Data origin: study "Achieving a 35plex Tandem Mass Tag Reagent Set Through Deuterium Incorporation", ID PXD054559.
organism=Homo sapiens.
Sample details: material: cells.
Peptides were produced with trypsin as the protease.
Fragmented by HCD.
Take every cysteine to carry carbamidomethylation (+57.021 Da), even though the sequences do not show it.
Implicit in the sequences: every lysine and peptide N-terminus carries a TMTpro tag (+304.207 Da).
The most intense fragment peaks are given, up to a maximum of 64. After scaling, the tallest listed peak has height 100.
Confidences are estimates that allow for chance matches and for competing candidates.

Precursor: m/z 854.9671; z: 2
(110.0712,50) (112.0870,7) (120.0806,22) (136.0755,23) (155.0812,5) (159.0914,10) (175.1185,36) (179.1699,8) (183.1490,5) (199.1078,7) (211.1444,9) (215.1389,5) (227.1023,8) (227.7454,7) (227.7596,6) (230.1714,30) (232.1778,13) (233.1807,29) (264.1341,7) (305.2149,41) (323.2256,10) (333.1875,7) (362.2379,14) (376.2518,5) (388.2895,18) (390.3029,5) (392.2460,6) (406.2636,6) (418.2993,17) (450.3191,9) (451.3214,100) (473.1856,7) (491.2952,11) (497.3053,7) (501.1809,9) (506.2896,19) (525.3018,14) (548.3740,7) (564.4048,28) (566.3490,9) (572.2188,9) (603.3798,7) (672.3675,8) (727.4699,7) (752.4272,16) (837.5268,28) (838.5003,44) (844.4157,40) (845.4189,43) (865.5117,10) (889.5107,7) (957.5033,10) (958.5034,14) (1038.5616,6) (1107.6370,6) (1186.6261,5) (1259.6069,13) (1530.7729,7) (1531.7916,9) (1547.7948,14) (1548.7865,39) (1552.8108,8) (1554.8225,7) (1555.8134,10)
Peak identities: [(451.3214, "y1 +K"), (566.3490, "y2 +D"), (752.4272, "y3 +W"), (865.5117, "y4 +I"), (362.2379, "b1 +G"), (525.3018, "b2 +Y"), (672.3675, "b3 +F"), (844.4157, "b5 +GD"), (957.5033, "b6 +I"), (497.3053, "a2"), (120.0806, "imm(F)"), (136.0755, "imm(Y)"), (159.0914, "imm(W)"), (305.2149, "intact tag"), (845.4189, "b5+i")]
Ranked matches:
1) GYFGDIWDK (99%)
Calculated mass: 1707.9118 Da
Cleavages seen: 7 of 8
Source protein: Fatty-acid amide hydrolase 1 (FAAH, O00519)
Measured neutral mass: 1707.920 Da
Stretches of unproven order: G4-D5